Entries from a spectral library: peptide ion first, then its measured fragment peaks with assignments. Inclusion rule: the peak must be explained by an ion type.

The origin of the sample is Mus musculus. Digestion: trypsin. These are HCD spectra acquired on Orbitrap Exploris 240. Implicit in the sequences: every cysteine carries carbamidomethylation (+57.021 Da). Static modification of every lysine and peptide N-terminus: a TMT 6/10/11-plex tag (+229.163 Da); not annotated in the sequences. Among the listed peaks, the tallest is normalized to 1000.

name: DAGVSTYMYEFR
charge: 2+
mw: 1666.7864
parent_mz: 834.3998
mz: [112.087, 120.081, 136.076, 158.092, 175.119, 230.170, 267.116, 293.113, 295.111, 305.161, 322.187, 345.197, 388.239, 416.234, 473.255, 544.329, 572.324, 597.266, 614.293, 641.345, 659.355, 742.392, 745.332, 760.403, 825.394, 895.472, 905.456, 908.396, 923.467, 1009.441, 1054.507, 1096.475, 1195.545, 1217.572, 1252.566, 1323.603, 1346.614]
intensity: [99, 366, 942, 259, 695, 722, 84, 98, 91, 294, 913, 743, 179, 250, 465, 270, 406, 87, 115, 94, 257, 345, 122, 533, 122, 172, 193, 122, 639, 110, 499, 329, 104, 172, 327, 1000, 217]
annotation: ["imm. R-NH3", "imm. F", "imm. Y", "y1-NH3", "y1", "tag ion", "internal-YM-CO", "internal-YE", "internal-YM", "y2-NH3", "y2", "b1", "a2", "b2", "b3", "a4", "b4", "y4-NH3", "y4", "b5-H2O", "b5", "b6-H2O", "y5", "b6", "prec-H2O^2+", "a7", "b7-H2O", "y6", "b7", "y7", "b8", "y8", "y9", "b9", "y10", "y11", "b10"]
Certainty: 0.99